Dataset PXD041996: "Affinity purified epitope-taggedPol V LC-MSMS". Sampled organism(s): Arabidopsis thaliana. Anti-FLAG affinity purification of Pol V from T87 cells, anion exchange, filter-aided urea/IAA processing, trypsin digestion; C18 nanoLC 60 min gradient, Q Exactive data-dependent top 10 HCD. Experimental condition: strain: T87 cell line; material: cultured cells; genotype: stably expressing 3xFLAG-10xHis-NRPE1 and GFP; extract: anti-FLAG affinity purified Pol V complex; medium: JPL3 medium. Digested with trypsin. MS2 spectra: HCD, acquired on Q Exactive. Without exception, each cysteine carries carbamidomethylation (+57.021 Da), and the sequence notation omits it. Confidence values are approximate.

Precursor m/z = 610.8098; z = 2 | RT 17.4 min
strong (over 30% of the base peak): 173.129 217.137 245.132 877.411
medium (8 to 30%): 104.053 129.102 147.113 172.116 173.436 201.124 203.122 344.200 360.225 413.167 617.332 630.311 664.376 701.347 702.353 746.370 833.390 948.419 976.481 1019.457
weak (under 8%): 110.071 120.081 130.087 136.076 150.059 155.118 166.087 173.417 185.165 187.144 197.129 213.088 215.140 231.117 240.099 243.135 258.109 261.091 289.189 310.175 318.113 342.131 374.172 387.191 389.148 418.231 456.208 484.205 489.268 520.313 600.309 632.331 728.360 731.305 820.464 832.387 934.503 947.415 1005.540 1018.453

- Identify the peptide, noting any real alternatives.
  MLVMEQENVK
Assignment confidence: 90%

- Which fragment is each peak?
  a2 = 217.14; b2 = 245.13; y7 = 877.41; y8 = 976.48; y6 = 746.37; Imm-M = 104.05; internal VM-CO = 203.12; y5 = 617.33; y3 = 360.23; b3 = 344.20; y1 = 147.11; y1-H2O = 129.10; y4 = 489.27; y1-NH3 = 130.09; internal VM = 231.12; internal MEQ = 389.15; internal EQ = 258.11; y6-H2O = 728.36; internal ME = 261.09; internal EQ-H2O = 240.10